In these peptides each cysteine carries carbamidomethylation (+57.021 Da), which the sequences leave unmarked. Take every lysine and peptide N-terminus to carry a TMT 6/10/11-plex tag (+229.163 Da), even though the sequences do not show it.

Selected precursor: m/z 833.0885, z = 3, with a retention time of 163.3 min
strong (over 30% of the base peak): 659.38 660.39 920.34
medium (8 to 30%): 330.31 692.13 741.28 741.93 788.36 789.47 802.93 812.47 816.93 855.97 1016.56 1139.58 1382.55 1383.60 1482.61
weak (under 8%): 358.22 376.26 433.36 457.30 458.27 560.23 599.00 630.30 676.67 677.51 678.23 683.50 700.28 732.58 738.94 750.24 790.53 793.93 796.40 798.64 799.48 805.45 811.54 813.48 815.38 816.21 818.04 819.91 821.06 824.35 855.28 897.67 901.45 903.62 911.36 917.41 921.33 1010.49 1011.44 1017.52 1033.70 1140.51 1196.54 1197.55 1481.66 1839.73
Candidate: TTGASDTFEGWVDLEPEGK
P(correct): 99%
Precursor mass error: +0.4 ppm
Intensity explained: 55%
Bonds covered: 12 of 18
Species: Homo sapiens
Measured neutral mass: 2496.244 Da
Residues whose order the peaks leave open: T1-T2, G3-A4, S5-F8, P16-E17
Marked peaks: 376.26 [y1], 433.36 [y2], 659.38 [y4], 330.31 [y4++], 788.36 [y5], 901.45 [y6], 1016.56 [y7], 1033.70 [y17++], 560.23 [b4], 1010.49 [b8], 1139.58 [b9], 1196.54 [b10], 599.00 [b10++], 1382.55 [b11], 692.13 [b11++], 1481.66 [b12], 741.28 [b12++], 920.34 [b15++], 358.22 [y1-H2O], 660.39 [y4 M+1], 1017.52 [y7 M+1], 1140.51 [b9 M+1], 1197.55 [b10 M+1]

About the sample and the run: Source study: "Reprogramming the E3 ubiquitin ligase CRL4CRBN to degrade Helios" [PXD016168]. The sample analysed here came from Homo sapiens. Recorded for this sample: run type: fraction series; strain: Jurkat; material: cells; health: T-cell acute lymphoblastic leukemia cell line; time: 4 hours; tmt channels: vehicle (DMSO) x3, ALV1 1 µM, ALV2 1 µM; fraction: 3. The sample was digested using trypsin. Acquired on Orbitrap Fusion Lumos with CID. The fragment scans are low resolution (about ±0.5 m/z).